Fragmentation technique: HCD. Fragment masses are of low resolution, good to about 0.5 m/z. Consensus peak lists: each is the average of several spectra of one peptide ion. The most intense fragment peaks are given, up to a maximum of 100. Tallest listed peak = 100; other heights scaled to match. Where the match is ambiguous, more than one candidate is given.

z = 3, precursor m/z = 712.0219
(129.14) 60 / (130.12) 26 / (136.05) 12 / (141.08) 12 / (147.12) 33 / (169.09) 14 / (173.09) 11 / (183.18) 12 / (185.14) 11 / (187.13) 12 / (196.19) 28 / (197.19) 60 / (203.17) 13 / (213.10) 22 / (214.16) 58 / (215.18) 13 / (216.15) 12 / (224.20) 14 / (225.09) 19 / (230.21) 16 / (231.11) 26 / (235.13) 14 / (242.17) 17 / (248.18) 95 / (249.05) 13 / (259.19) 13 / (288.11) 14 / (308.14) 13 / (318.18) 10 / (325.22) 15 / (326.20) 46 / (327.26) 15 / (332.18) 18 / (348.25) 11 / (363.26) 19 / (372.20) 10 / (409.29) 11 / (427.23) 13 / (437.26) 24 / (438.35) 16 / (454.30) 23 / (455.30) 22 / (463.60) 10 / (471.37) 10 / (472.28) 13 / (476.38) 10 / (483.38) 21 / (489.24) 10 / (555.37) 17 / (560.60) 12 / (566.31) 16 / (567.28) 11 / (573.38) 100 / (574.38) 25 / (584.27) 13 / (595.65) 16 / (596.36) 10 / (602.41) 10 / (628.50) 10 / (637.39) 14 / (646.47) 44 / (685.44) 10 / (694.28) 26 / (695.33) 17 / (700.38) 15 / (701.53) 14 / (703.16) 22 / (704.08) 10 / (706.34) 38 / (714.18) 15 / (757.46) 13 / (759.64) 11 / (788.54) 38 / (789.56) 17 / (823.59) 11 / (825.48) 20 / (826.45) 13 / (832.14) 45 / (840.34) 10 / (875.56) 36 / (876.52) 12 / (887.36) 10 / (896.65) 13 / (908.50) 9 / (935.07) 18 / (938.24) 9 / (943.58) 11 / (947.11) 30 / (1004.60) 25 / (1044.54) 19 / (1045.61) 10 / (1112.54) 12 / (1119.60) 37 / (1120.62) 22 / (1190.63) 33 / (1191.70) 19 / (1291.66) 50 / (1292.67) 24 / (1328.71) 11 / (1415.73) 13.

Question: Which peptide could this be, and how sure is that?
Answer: {"QLTESGNITADESSKPIDTK": "99%"}

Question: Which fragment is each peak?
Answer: 129.14 is y1-H2O | 147.12 is y1 | 214.16 is a2 | 224.20 is b2-H2O | 230.21 is y2-H2O | 242.17 is b2 | 248.18 is y2 | 325.22 is b3-H2O | 326.20 is b3-NH3 | 363.26 is y3 | 454.30 is b4-H2O | 472.28 is b4 | 476.38 is y4 | 555.37 is y5-H2O or y16+++ | 560.60 is y10++ | 573.38 is y5 | 574.38 is y5 M+1 | 646.47 is y12++ | 703.16 is y13++ | 706.34 is precursor-H2O+++ | 788.54 is y7 | 789.56 is y7 M+1 | 825.48 is b8-H2O | 832.14 is y16++ | 875.56 is y8 | 876.52 is y8 M+1 | 896.65 is y17++ | 947.11 is y18++ | 1004.60 is y9 | 1112.54 is b11-H2O | 1119.60 is y10 | 1120.62 is y10 M+1 | 1190.63 is y11 | 1191.70 is y11 M+1 | 1291.66 is y12 | 1292.67 is y12 M+1

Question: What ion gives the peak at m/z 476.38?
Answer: For m/z 476.38, the assignment is y4: the last 4 residues (IDTK), charge 1+.

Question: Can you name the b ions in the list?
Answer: b2 and b4.

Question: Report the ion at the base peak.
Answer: Assignment for m/z 573.38: y5, i.e. the last 5 residues (PIDTK), charge 1+.

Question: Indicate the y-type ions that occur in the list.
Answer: y1, y2, y3, y4, y5, y7, y8, y9, y10, y11, y12, y13, y16, y17 and y18.